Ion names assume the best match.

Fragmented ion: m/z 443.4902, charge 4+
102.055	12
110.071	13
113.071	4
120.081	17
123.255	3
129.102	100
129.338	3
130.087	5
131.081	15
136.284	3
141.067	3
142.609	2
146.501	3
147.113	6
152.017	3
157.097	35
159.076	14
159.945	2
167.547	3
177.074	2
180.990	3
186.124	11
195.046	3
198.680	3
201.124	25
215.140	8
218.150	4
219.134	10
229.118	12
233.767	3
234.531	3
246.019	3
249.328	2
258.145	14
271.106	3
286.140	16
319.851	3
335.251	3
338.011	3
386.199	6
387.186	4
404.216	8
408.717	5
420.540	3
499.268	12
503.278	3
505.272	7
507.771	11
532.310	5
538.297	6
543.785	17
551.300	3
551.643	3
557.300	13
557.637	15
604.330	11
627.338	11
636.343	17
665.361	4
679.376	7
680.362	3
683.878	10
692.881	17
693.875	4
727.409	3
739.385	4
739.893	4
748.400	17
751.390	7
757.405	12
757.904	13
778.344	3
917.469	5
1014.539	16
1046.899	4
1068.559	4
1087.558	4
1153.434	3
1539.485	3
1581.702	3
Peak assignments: 218.15: y2 +KA; 404.22: y4 +N(deam)A; 503.28: y5 +V; 604.33: y6 +T; 751.39: y7 +F; 543.79: y10²⁺ +PTH; 636.34: y12²⁺ +GK; 692.88: y13²⁺ +L; 757.41: y14²⁺ +E; 505.27: y14³⁺; 538.30: y15³⁺ +V; 159.08: b2 +TG; 258.15: b3 +V; 387.19: b4 +E; 557.30: b6 +LG; 201.12: y2-NH3; 1068.56: y10-H2O; 627.34: y12-H2O²⁺; 683.88: y13-H2O²⁺; 748.40: y14-H2O²⁺; 141.07: b2-H2O; 131.08: a2; 286.14: int GVE; 102.06: Imm-E; 110.07: Imm-H; 120.08: Imm-F; 757.90: y14²⁺ 13C
Proposed sequence: TGVELGKPTHFTVN(deam)AKA
Confidence: 99%
Other possibilities: none found
Chemical formula: C79H127N21O25
Calculated mass: 1769.9312 Da
Explained intensity: 45%
Cleavages seen: 11 of 16
Protein match: Filamin-A (FLNA, P21333)
Location: 885-901
Precursor neutral mass: 1769.932 Da
Stretches of unproven order: T1-G2, P8-H10, N14-A15, K16-A17

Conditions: Biological source: Homo sapiens. Fragmentation used: HCD.